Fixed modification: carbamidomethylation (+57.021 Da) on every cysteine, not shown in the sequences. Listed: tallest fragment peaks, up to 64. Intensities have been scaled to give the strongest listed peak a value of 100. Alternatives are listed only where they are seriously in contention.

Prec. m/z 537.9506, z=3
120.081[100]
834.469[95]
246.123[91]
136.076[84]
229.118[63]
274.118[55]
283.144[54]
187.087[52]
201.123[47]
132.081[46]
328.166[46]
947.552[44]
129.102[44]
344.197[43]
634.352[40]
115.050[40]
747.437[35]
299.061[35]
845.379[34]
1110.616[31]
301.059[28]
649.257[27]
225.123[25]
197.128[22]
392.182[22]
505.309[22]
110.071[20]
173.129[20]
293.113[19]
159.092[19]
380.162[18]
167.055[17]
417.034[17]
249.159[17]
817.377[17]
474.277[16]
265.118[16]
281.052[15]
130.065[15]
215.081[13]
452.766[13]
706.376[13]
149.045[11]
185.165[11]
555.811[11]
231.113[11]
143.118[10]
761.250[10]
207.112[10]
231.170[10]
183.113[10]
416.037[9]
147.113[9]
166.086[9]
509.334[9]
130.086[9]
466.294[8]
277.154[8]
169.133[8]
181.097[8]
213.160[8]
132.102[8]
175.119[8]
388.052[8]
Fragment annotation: [(147.113, "y1"), (505.309, "y4"), (634.352, "y5"), (747.437, "y6"), (834.469, "y7"), (947.552, "y8"), (474.277, "y8 2+"), (1110.616, "y9"), (555.811, "y9 2+"), (274.118, "b2"), (129.102, "y1-H2O"), (130.086, "y1-NH3"), (246.123, "a2"), (392.182, "int VEY"), (136.076, "imm(Y)"), (159.092, "imm(W)")]
Best hit: SWVEYLSLETTRK, near certain, 99%
Theoretical neutral mass: 1610.8304 Da | Precursor mass error: -0.3 ppm | Explained intensity: 37% | Cleavages seen: 8 of 12 | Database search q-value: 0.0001 | Organism: Bos taurus | Order not fixed by the main ion series: S1-W2, V3-E4, T10-R12

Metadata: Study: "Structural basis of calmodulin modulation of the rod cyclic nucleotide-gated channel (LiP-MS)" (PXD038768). Material from Bos taurus was analysed. Experimental condition: material: rod outer segment membranes. Peptides were generated by digestion with trypsin. The instrument in this experiment was Orbitrap Exploris 480; ions were fragmented by HCD.